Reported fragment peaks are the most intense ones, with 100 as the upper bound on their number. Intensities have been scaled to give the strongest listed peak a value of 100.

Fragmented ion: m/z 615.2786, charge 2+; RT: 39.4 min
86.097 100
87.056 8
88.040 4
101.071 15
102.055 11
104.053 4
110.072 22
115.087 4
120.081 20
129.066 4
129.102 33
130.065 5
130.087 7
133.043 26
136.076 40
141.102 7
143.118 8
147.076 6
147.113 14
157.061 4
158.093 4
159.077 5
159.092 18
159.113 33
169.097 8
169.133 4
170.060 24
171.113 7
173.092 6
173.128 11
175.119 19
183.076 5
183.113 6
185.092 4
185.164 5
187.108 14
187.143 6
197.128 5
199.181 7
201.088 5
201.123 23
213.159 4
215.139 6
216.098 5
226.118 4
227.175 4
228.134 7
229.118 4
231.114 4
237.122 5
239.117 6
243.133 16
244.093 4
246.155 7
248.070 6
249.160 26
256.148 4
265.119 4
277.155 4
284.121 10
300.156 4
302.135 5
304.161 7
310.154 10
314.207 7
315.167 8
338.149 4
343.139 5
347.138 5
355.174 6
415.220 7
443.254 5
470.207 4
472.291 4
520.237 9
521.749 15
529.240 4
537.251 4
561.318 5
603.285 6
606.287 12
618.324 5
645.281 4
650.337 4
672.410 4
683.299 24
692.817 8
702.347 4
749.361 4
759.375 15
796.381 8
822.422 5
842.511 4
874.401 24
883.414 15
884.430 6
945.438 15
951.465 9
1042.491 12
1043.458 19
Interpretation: SVC[Carbamidomethyl]SIYSEER (secure)
PTMs: carbamidomethylation on C3
Theoretical neutral mass: 1228.5394 Da
Precursor mass error: +2.6 ppm
Protein's organism: Giardia intestinalis
Peak labels:
- 175.12: y1
- 304.16: y2
- 520.24: y4
- 683.30: y5
- 796.38: y6
- 883.41: y7
- 187.11: b2
- 347.14: b3
- 158.09: y1-NH3
- 169.10: b2-H2O
- 529.24: b5-H2O
- 159.11: a2
- 86.10: imm. L/I
- 102.06: imm. E
- 133.04: imm. C(cam)
- 136.08: imm. Y

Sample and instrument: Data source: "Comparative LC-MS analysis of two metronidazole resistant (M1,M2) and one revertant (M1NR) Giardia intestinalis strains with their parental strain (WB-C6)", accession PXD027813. The sample is from Giardia lamblia ATCC 50803. Sample conditions: material: trophozoite cells; medium: TYI-S-33; strain: WB-C6; genotype: parental, metronidazole sensitive. Peptides were generated by digestion with trypsin. Fragmentation by HCD; spectra measured on Q Exactive Plus.